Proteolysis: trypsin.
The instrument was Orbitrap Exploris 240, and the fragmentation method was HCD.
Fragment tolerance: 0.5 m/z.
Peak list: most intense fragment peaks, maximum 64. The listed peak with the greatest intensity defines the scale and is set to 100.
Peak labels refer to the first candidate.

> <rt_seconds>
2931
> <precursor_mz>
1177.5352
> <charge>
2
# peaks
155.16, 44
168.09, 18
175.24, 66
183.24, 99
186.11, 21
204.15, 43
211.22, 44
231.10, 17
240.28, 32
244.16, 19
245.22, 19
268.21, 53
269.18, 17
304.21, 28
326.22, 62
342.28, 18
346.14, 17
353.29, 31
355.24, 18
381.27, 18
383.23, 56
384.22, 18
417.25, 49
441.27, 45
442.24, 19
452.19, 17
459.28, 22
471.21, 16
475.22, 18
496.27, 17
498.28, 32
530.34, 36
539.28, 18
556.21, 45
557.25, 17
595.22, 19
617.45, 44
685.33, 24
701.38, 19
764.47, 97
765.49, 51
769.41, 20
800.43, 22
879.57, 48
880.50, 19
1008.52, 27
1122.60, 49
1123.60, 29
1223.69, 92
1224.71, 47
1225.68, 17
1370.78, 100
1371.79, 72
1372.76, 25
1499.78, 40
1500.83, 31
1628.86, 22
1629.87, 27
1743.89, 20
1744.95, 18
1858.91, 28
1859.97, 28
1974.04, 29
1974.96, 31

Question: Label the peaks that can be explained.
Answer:
1370.78 → y11
764.47 → y6
1223.69 → y10
1371.79 → y11 M+1
175.24 → y1
268.21 → b3
765.49 → y6 M+1
1122.60 → y9
417.25 → y3
879.57 → y7
1224.71 → y10 M+1
617.45 → y5
1499.78 → y12
530.34 → y4
240.28 → a3
1974.96 → y16 M+1
353.29 → a4
1500.83 → y12 M+1
1974.04 → y16
1123.60 → y9 M+1
1859.97 → y15 M+1
304.21 → y2
1858.91 → y15
1008.52 → y8
1628.86 → y13
1743.89 → y14
880.50 → y7 M+1
1744.95 → y14 M+1
381.27 → b4
496.27 → b5

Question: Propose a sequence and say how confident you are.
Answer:
1. IGPLDDDEEFTNEDFSLLER	99%

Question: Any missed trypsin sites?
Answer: None present.